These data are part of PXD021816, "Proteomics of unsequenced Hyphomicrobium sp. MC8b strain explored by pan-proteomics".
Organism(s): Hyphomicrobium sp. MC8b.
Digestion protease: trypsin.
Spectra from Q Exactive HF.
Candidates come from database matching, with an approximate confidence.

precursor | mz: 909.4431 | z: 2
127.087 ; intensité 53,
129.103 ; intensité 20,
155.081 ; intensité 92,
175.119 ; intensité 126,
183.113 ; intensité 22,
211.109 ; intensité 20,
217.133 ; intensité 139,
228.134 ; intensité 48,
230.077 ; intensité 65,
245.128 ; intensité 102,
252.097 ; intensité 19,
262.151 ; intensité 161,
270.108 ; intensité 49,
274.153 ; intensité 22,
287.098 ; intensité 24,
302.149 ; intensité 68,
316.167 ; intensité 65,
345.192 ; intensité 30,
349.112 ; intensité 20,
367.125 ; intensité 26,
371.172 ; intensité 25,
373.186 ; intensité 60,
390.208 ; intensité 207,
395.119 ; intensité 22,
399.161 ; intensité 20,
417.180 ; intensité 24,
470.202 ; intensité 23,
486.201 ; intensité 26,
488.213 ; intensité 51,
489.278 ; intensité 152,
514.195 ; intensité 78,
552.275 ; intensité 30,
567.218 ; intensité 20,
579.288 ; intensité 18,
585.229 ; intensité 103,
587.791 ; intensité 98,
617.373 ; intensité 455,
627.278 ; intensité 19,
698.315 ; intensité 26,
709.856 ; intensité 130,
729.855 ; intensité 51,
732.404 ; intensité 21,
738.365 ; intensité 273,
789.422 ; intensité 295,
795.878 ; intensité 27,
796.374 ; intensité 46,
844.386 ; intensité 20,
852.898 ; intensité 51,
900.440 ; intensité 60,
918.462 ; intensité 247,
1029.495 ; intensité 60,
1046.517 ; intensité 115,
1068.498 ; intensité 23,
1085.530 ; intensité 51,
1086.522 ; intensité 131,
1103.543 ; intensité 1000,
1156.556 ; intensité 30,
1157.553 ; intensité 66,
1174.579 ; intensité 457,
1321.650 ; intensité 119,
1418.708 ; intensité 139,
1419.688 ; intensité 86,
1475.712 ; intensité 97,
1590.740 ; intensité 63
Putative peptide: INDGPFAGQEGDKVQSR
Confidence in the match: 0.99
Mods: none | Calculated mass: 1816.8704 Da | Mass error: +0.7 ppm | Matched intensity: 90% | Cleavages seen: 16 of 16 | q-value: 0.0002 | Neutral mass: 1816.872 Da | Order taken from the database: none
Ions assigned:
127.087 ; intensité 53 [int(GP-CO)],
129.103 ; intensité 20 [?],
155.081 ; intensité 92 [int(GP)],
175.119 ; intensité 126 [y1],
183.113 ; intensité 22 [?],
211.109 ; intensité 20 [b2-NH3],
217.133 ; intensité 139 [int(PF-CO)],
228.134 ; intensité 48 [b2],
230.077 ; intensité 65 [int(ND)],
245.128 ; intensité 102 [int(PF)],
252.097 ; intensité 19 [?],
262.151 ; intensité 161 [y2],
270.108 ; intensité 49 [int(DGP)],
274.153 ; intensité 22 [?],
287.098 ; intensité 24 [int(NDG)],
302.149 ; intensité 68 [int(GPF)],
316.167 ; intensité 65 [int(PFA)],
345.192 ; intensité 30 [?],
349.112 ; intensité 20 [?],
367.125 ; intensité 26 [?],
371.172 ; intensité 25 [?],
373.186 ; intensité 60 [y3-NH3],
390.208 ; intensité 207 [y3],
395.119 ; intensité 22 [?],
399.161 ; intensité 20 [?],
417.180 ; intensité 24 [int(DGPF)],
470.202 ; intensité 23 [?],
486.201 ; intensité 26 [?],
488.213 ; intensité 51 [?],
489.278 ; intensité 152 [y4],
514.195 ; intensité 78 [?],
552.275 ; intensité 30 [y10++],
567.218 ; intensité 20 [?],
579.288 ; intensité 18 [y11-NH3++],
585.229 ; intensité 103 [?],
587.791 ; intensité 98 [y11++],
617.373 ; intensité 455 [y5],
627.278 ; intensité 19 [b6-NH3],
698.315 ; intensité 26 [b7-NH3],
709.856 ; intensité 130 [y13++],
729.855 ; intensité 51 [y14-NH3++],
732.404 ; intensité 21 [y6],
738.365 ; intensité 273 [y14++],
789.422 ; intensité 295 [y7],
795.878 ; intensité 27 [y15++],
796.374 ; intensité 46 [y15++ M+1],
844.386 ; intensité 20 [y16-NH3++],
852.898 ; intensité 51 [y16++],
900.440 ; intensité 60 [prec-H2O++],
918.462 ; intensité 247 [y8],
1029.495 ; intensité 60 [y9-NH3],
1046.517 ; intensité 115 [y9],
1068.498 ; intensité 23 [?],
1085.530 ; intensité 51 [y10-H2O],
1086.522 ; intensité 131 [y10-NH3],
1103.543 ; intensité 1000 [y10],
1156.556 ; intensité 30 [y11-H2O],
1157.553 ; intensité 66 [y11-NH3],
1174.579 ; intensité 457 [y11],
1321.650 ; intensité 119 [y12],
1418.708 ; intensité 139 [y13],
1419.688 ; intensité 86 [?],
1475.712 ; intensité 97 [y14],
1590.740 ; intensité 63 [y15]